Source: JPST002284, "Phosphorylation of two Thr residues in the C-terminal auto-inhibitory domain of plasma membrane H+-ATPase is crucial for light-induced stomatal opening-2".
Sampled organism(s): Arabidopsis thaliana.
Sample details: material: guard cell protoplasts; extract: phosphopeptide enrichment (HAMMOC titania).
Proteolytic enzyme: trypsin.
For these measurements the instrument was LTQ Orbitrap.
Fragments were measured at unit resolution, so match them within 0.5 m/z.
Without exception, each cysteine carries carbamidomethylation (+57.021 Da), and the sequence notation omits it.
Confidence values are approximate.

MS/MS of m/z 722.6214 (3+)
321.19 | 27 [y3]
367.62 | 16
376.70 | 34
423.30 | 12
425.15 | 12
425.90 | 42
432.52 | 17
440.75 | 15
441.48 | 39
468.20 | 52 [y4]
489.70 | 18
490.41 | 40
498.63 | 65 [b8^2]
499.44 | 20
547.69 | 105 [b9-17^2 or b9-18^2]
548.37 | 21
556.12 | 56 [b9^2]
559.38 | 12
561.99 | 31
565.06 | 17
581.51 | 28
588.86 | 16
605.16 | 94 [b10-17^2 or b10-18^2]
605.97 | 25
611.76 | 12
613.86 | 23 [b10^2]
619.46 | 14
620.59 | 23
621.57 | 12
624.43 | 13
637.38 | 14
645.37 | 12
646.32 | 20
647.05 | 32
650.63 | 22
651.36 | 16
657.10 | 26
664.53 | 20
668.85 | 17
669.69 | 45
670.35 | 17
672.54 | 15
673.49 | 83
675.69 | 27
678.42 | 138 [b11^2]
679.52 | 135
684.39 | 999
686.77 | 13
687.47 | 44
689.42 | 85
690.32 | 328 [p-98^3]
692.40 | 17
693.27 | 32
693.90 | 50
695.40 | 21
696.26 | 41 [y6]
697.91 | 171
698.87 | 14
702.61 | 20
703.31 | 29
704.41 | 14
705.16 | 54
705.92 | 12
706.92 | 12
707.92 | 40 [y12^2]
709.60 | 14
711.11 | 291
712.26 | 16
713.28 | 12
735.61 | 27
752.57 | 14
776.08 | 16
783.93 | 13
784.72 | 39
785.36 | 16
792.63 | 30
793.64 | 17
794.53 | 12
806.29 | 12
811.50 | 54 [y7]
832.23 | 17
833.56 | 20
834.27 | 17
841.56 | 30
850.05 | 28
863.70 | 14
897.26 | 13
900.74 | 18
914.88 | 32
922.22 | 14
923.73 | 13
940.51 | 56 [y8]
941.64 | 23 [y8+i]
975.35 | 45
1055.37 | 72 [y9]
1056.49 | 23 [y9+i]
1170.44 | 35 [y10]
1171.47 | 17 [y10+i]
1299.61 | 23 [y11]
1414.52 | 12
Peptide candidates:
1) QKRGS(+79.97)DDEDDEDDIFSSK (99%)
Modifications: phosphorylation on S5; Formula: C83H129N24O42P; Theoretical neutral mass: 2164.8434 Da; Precursor error: -0.5 ppm; Intensity explained: 27%; Backbone bonds with an ion: 9 of 17; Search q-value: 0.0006; Measured neutral mass: 2164.842 Da